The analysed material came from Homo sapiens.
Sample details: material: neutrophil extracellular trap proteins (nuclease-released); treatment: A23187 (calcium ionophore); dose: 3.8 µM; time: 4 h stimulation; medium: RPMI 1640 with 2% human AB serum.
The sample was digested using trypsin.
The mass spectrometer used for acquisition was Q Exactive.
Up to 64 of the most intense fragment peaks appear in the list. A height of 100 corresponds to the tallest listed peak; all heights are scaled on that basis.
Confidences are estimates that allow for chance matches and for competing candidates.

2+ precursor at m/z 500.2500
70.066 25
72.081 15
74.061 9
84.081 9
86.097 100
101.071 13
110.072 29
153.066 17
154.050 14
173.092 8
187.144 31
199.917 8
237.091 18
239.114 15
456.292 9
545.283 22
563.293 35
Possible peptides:
1) HTGPGILSM[Oxidation]A - medium, 65%
Peak annotations: 237.091: y2 | 239.114: b2 | 563.293: b6 | 173.092: y2-CH4SO | 545.283: b6-H2O | 70.066: immonium P | 74.061: immonium T | 86.097: immonium L/I | 110.072: immonium H